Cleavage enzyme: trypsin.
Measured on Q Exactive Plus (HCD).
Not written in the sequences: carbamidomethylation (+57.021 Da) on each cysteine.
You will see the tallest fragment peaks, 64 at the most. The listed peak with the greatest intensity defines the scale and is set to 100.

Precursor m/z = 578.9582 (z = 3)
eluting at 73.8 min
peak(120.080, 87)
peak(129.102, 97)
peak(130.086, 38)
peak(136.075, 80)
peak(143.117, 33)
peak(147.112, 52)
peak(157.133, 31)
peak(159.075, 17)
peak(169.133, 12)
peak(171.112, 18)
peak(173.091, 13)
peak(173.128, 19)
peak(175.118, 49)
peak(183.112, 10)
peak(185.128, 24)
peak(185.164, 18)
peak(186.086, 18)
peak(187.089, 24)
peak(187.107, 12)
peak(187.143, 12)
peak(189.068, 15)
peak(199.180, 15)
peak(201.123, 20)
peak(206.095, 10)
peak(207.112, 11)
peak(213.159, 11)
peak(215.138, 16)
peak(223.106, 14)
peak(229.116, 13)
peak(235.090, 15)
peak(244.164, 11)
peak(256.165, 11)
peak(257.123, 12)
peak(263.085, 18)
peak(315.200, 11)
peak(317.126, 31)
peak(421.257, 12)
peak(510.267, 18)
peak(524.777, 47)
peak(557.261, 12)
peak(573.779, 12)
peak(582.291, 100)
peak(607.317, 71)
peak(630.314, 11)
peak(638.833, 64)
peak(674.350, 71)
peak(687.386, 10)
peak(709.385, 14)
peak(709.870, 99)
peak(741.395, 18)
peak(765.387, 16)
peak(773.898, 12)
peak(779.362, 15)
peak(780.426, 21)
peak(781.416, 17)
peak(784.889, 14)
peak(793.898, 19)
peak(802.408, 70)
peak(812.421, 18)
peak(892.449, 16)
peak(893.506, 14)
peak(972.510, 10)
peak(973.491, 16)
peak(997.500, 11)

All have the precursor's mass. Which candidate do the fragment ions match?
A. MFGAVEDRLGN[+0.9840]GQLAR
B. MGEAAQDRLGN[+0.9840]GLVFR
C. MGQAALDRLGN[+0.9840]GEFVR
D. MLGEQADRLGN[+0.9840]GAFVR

Which one? C, MGQAALDRLGN[+0.9840]GEFVR. How many b and y ions does each candidate match? 2 for A, 6 for B, 14 for C and 3 for D.

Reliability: very high
Annotated peaks: 582.291: y10 2+ | 709.870: y13 2+ | 120.080: immonium F | 674.350: y12 2+ | 607.317: y5 | 802.408: y15 2+ | 638.833: y11 2+ | 175.118: y1 | 524.777: y9 2+ | 143.117: int. LG-CO | 317.126: b3 | 157.133: int. AL-CO | 185.128: int. AL | 201.123: int. LD-CO | 793.898: y15-NH3 2+ | 186.086: int. GQ | 171.112: int. LG | 765.387: y14-NH3 2+ | 892.449: y8 | 779.362: y7 | 189.068: b2 | 229.116: int. LD | 773.898: y14 2+ | 573.779: y10-NH3 2+ | 257.123: int. GQA | 421.257: y3 | 630.314: y11-NH3 2+ | 256.165: int. AAL